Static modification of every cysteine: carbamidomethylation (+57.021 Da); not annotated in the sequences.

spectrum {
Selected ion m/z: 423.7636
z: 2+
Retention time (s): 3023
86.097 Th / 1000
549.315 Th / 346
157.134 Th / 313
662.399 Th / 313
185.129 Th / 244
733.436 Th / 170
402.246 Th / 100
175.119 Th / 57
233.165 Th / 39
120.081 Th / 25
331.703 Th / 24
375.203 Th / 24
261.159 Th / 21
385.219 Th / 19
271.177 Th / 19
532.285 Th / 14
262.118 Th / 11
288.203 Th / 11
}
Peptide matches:
1. LAIFNLR, probability 99%
Mods: none
Chemical formula: C40H67N11O9
Theoretical neutral mass: 845.5123 Da
Precursor mass error: +0.4 ppm
Matched intensity: 100%
Backbone bonds with an ion: 6 of 6
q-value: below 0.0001
Precursor neutral mass: 845.513 Da
Marked peaks: 86.097 = Imm-L/I; 120.081 = Imm-F; 157.134 = a2; 175.119 = y1; 185.129 = b2; 233.165 = int(IF-28); 261.159 = int(IF); 262.118 = int(FN); 271.177 = y2-17; 288.203 = y2; 331.703 = y5^2+; 375.203 = int(IFN); 385.219 = y3-17; 402.246 = y3; 532.285 = y4-17; 549.315 = y4; 662.399 = y5; 733.436 = y6

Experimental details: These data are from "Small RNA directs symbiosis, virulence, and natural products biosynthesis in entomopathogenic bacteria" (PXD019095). Species of origin: Photorhabdus laumondii. The digest was prepared with trypsin. The peptides were measured on Q Exactive.